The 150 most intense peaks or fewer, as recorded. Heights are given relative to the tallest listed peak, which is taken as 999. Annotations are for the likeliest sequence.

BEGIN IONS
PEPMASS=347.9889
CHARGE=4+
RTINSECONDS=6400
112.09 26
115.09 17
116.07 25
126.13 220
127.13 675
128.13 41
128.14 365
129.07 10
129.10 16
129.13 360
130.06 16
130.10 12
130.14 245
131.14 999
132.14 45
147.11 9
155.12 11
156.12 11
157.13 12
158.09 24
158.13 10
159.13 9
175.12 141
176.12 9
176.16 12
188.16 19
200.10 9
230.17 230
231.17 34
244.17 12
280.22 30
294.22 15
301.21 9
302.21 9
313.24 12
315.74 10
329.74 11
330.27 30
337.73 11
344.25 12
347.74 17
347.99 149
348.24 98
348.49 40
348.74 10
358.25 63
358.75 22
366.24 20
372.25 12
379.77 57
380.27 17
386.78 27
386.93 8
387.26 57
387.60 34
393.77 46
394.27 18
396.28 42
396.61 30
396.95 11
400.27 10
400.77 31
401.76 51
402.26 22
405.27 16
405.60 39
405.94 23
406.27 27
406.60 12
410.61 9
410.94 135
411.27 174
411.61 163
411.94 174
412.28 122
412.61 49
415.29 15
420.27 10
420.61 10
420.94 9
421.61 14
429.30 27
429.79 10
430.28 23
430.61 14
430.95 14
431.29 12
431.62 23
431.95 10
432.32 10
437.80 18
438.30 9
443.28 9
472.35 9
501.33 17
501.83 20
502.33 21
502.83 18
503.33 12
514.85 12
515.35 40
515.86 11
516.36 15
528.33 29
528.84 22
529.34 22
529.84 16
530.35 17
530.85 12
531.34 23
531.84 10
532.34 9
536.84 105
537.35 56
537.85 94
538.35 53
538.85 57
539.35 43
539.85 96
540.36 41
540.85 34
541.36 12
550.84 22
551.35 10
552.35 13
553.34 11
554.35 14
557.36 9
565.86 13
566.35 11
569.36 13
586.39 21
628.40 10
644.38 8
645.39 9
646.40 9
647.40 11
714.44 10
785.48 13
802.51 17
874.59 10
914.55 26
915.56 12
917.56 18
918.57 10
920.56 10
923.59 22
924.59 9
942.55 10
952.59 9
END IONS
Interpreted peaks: y1 +R (175.12); y4^2 +AAK[TMT6plex] (337.73); y5^2 +G (366.24); y6 +A (802.51); y6^2 (401.76); b1^2 +[TMT6plex]-K[TMT6plex] (294.22); b2^2 +A (329.74); b3^2 +G (358.25); b4^2 +A (393.77); y1-NH3 (158.09); y2-NH3 (515.35); y3-NH3 (586.39); y5-NH3 (714.44); y6-NH3 (785.48); prec^4 (347.99); AGA internal (200.10); GAAK[TMT6plex] internal (557.36); immonium R-NH3 (112.09); cleaved tag (230.17); reporter (126.13); reporter (127.13); reporter (128.13); reporter (128.14); reporter (129.13); reporter (130.14); reporter (131.14); reporter iso1 (132.14); y1 iso1 (176.12); cleaved tag iso1 (231.17); prec^4 iso1 (348.24); prec^4 iso2 (348.49); prec^4 iso3 (348.74); b3^2 iso1 (358.75); b4^2 iso1 (394.27); y6^2 iso1 (402.26); y2-NH3 iso1 (516.36)
Interpretation: [TMT6plex]-K[TMT6plex]AGAAK[TMT6plex]R [98%]
Modified residues: a TMT 6/10/11-plex tag on the N-terminus, a TMT 6/10/11-plex tag on K1 and a TMT 6/10/11-plex tag on K6; Calculated mass: 1387.9232 Da; Mass error: +2.4 ppm; Matched intensity: 58%; Backbone bonds with an ion: 5 of 6; Observed mass: 1387.926 Da

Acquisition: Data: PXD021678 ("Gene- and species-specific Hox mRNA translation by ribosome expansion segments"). This one is from Mus musculus. Enzyme used for proteolysis: trypsin. Note that the data were acquired on LTQ Orbitrap Elite with HCD fragmentation.